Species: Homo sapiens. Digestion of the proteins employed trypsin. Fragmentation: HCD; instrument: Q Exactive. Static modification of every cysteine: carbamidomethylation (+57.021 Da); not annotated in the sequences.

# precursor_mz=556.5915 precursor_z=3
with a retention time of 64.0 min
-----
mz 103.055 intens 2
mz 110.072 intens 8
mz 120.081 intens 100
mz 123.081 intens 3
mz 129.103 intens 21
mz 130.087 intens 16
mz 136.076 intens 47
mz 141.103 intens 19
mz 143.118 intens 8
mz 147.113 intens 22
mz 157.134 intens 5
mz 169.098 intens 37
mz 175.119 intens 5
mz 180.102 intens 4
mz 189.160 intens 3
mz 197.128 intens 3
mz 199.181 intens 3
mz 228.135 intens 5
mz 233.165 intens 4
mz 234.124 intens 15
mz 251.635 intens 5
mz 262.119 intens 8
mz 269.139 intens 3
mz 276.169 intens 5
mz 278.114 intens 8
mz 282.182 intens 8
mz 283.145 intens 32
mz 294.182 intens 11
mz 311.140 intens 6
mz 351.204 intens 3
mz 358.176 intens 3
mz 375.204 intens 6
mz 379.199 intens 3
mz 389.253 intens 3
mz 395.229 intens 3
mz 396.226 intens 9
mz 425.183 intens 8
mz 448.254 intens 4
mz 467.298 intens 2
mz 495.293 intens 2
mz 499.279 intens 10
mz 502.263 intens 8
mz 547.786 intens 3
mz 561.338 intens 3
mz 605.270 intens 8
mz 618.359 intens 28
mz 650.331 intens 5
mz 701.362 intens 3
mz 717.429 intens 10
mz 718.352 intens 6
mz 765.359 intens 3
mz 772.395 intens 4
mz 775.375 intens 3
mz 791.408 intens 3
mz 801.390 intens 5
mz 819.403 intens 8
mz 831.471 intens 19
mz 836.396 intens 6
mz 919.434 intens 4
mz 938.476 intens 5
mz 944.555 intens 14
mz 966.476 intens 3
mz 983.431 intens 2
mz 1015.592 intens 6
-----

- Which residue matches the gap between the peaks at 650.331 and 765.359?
  The residue matching the gap of 115.028 is aspartate (D), residue mass 115.027.

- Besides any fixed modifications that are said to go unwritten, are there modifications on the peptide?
  The answer is yes: oxidation on M6, oxidation on M10 and a diglycine remnant of ubiquitin on K11.

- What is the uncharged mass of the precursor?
  1666.753 Da, which is the difference m/z − 1.00728 multiplied by 3.

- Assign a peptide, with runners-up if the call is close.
  FYNFLM[Oxidation]ADNM[Oxidation]K[GG]K
How sure: 99%
Also possible: -

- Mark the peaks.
  * 147.113 = y1
* 389.253 = y2
* 650.331 = y4
* 765.359 = y5
* 836.396 = y6
* 983.431 = y7
* 311.140 = b2
* 425.183 = b3
* 129.103 = y1-H2O
* 130.087 = y1-NH3
* 701.362 = y5-CH4SO
* 772.395 = y6-CH4SO
* 919.434 = y7-CH4SO
* 283.145 = a2
* 375.204 = int NFL
* 120.081 = imm. F
* 136.076 = imm. Y